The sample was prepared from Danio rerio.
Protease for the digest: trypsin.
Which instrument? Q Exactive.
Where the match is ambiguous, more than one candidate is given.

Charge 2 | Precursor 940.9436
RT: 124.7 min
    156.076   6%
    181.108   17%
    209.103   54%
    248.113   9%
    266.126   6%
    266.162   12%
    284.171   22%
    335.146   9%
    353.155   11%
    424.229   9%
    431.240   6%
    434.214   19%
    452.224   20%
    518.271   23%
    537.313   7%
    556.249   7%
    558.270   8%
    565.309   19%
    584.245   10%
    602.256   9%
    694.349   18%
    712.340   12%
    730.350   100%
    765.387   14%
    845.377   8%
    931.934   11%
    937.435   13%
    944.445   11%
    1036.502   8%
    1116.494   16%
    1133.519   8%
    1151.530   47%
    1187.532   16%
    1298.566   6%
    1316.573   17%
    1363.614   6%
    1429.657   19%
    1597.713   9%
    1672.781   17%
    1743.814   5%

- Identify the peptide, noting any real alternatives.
  HAGSVIEAGDVDPDSFHK
Estimated confidence: 99%

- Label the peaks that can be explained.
  284.171	y2
431.240	y3
518.271	y4
730.350	y6
845.377	y7
944.445	y8
1116.494	y10
1187.532	y11
1316.573	y12
1429.657	y13
1672.781	y16
1743.814	y17
209.103	b2
266.126	b3
353.155	b4
452.224	b5
565.309	b6
694.349	b7
765.387	b8
937.435	b10
1036.502	b11
1151.530	b12
1363.614	b14
1597.713	b16
266.162	y2-H2O
712.340	y6-H2O
1298.566	y12-H2O
248.113	b3-H2O
335.146	b4-H2O
434.214	b5-H2O
1133.519	b12-H2O
181.108	a2
424.229	a5
537.313	a6
931.934	p-H2O^2+
584.245	internal PDSFH

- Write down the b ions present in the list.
  b2, b3, b4, b5, b6, b7, b8, b10, b11, b12, b14 and b16.